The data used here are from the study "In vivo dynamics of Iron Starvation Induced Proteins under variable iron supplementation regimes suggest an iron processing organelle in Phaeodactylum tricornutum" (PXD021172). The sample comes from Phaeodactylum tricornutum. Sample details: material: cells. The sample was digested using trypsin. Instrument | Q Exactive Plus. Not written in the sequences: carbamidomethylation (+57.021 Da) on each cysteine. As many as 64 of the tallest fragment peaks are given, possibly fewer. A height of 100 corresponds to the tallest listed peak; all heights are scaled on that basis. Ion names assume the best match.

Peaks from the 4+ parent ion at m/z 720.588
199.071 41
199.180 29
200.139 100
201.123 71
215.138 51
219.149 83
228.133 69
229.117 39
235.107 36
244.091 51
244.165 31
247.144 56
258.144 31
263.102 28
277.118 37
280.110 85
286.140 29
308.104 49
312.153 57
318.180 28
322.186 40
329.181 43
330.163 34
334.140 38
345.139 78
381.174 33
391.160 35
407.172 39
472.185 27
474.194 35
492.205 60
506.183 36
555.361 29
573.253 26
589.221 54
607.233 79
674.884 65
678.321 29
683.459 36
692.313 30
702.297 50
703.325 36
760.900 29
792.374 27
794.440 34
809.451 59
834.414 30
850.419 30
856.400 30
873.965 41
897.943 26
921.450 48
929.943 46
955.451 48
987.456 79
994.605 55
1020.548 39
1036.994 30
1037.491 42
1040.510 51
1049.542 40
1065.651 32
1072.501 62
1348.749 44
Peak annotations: [(850.419, "y8"), (921.450, "y9 +A"), (1049.542, "y10 +K"), (856.400, "y15++"), (929.943, "y16++ +F"), (987.456, "y17++ +D"), (1036.994, "y18++ +V"), (1072.501, "y19++ +A"), (330.163, "b3 +ESL"), (258.144, "y2-H2O"), (897.943, "y16-CH4SO++"), (955.451, "y17-CH4SO++"), (1040.510, "y19-CH4SO++"), (199.071, "b2-H2O"), (312.153, "b3-H2O"), (472.185, "b4-H2O"), (1037.491, "y18++ M+1")]
Likeliest peptide: ESLCFVAVDFEEEM[+15.9949]KKASESSALEK - probable, 90%
Modifications: oxidation on M14
Explained intensity: 25%
Cleavages seen: 9 of 24
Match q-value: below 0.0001
Observed mass: 2878.323 Da